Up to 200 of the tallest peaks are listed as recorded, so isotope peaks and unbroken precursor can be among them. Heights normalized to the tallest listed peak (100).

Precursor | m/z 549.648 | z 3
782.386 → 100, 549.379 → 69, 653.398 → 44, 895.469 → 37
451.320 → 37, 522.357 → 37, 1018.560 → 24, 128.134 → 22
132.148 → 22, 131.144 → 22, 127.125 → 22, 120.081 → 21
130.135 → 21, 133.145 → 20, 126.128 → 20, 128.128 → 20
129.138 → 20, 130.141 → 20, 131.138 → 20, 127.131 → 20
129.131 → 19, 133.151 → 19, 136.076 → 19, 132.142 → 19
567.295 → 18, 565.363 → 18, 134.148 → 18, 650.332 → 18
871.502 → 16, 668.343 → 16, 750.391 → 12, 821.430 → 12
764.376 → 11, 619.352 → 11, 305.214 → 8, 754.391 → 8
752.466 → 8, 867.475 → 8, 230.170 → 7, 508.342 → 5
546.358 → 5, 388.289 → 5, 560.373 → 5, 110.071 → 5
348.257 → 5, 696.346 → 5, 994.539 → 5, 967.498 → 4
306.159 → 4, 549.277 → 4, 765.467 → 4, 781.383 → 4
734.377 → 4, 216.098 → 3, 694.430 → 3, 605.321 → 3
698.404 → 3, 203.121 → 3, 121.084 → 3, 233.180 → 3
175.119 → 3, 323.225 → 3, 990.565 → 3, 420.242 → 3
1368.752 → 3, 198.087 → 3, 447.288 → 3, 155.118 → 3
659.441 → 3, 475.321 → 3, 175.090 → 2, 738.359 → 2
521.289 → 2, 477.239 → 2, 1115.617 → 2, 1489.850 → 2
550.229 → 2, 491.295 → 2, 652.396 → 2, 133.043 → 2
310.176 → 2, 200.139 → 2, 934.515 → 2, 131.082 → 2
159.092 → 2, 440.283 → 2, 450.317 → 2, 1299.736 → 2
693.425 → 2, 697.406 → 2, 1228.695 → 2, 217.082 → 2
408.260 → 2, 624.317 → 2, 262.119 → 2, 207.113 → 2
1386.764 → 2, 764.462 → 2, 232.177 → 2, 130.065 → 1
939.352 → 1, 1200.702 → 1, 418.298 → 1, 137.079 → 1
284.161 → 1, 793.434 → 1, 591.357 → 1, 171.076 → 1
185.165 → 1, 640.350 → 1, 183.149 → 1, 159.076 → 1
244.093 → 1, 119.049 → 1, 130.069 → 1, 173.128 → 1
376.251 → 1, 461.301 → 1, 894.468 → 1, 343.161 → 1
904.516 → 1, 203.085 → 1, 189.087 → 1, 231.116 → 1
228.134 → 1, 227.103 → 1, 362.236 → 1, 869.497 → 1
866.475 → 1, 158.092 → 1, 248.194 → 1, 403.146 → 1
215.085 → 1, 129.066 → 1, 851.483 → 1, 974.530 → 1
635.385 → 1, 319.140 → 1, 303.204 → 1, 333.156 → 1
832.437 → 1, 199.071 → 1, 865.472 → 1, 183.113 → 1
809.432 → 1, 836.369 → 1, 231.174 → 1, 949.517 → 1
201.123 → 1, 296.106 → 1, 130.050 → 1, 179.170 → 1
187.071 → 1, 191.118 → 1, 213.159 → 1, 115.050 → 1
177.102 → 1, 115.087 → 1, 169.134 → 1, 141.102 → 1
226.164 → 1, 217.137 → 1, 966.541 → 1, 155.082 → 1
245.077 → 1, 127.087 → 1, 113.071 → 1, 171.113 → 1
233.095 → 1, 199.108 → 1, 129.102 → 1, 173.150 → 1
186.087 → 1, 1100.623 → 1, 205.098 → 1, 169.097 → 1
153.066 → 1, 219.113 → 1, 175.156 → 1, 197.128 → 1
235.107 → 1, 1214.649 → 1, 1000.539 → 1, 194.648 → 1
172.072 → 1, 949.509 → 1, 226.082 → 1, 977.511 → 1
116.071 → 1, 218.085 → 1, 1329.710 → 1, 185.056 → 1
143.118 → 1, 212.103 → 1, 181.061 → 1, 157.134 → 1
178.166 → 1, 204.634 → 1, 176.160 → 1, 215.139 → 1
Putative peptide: (tmtpro)-MMTNLVMAK(tmtpro) (confidence 99%)
Chemical formula: C59[13C]14H129N13[15N]4O18S3
Calculated monoisotopic mass: 1645.9215 Da
Matched intensity: 62%
Backbone bonds with an ion: 7 of 8
Protein's organism: Rattus norvegicus
Ions assigned:
ion	m/z
y1	451.320
y1^2+	226.164
y2	522.357
y3	653.398
y4	752.466
b2	567.295
b3	668.343
b4	782.386
b5	895.469
b6	994.539
y3-18	635.385
b3-18	650.332
b4-18	764.376
b6-17	977.511
a1	408.260
a3	640.350
a4	754.391
a5	867.475
a6	966.541
internal-MA-28	175.090
internal-LV-28	185.165
internal-TN-18	198.087
internal-NL-28	200.139
internal-MA	203.085
internal-VM-28	203.121
internal-LV	213.159
internal-MT-18	215.085
internal-TN	216.098
internal-NL	228.134
internal-VM	231.116
internal-MT	233.095
tag ion	305.214
reporter ion	126.128
reporter ion	127.125
reporter ion	127.131
reporter ion	128.128
reporter ion	128.134
reporter ion	129.131
reporter ion	129.138
reporter ion	130.135
reporter ion	130.141
reporter ion	131.138
reporter ion	131.144
reporter ion	132.142
reporter ion	132.148
reporter ion	133.145
reporter ion	133.151
reporter ion	134.148

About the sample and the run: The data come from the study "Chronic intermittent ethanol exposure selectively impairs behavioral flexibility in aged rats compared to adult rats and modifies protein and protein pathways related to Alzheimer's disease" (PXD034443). The sample analysed here came from Rattus norvegicus. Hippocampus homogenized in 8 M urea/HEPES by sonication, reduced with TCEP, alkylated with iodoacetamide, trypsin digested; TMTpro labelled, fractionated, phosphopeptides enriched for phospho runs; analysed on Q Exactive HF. Experimental condition: material: hippocampus; time: young adult (8 weeks old at start); tmt mix: ethanol gavage and water gavage rats; fraction: 22. The peptides come from proteins digested with trypsin. Data acquired on Q Exactive HF.